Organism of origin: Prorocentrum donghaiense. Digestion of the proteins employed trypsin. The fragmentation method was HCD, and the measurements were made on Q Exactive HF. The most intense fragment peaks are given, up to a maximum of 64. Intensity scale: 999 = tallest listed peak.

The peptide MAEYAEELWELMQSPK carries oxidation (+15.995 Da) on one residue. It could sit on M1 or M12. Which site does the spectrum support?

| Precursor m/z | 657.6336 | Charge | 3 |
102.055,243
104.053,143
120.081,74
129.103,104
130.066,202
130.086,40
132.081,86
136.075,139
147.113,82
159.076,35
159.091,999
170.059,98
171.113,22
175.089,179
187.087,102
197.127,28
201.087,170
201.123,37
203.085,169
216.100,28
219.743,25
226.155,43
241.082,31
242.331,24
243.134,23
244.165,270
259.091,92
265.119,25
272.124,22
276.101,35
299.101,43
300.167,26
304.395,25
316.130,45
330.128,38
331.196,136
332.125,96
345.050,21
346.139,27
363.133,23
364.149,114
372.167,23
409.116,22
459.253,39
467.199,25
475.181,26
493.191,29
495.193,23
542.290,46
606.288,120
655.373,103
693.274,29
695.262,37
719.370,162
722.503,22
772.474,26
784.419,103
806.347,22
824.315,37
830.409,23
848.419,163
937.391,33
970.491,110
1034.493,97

There is a fit between b2+ at 203.085, y6+ at 719.370 and y7+ at 848.419 and M12, and none between b2+ at 203.085, y6+ at 719.370 and y7+ at 848.419 and M1. The peptide is MAEYAEELWELM[+15.9949]QSPK, with the modification on M12.

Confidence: 99%
Fragment assignments: imm. E at 102.055 | imm. M at 104.053 | y1-H2O+ at 129.103 | y1-NH3+ at 130.086 | imm. Y at 136.075 | y1+ at 147.113 | imm. W at 159.091 | a2+ at 175.089 | internal AE at 201.087 | b2+ at 203.085 | y2-H2O+ at 226.155 | internal EE-H2O at 241.082 | internal EL at 243.134 | y2+ at 244.165 | internal EE at 259.091 | internal M[+15.9949]Q at 276.101 | internal LW at 300.167 | internal WE at 316.130 | internal AEE at 330.128 | y3+ at 331.196 | b3+ at 332.125 | internal AEY-H2O at 346.139 | internal M[+15.9949]QS at 363.133 | internal AEY at 364.149 | y4+ at 459.253 | internal EYAE at 493.191 | b4+ at 495.193 | y5-CH4SO+ at 542.290 | y5+ at 606.288 | y6-CH4SO+ at 655.373 | b6+ at 695.262 | y6+ at 719.370 | y7-CH4SO+ at 784.419 | b7+ at 824.315 | y7-H2O+ at 830.409 | y7+ at 848.419 | b8+ at 937.391 | y8-CH4SO+ at 970.491 | y8+ at 1034.493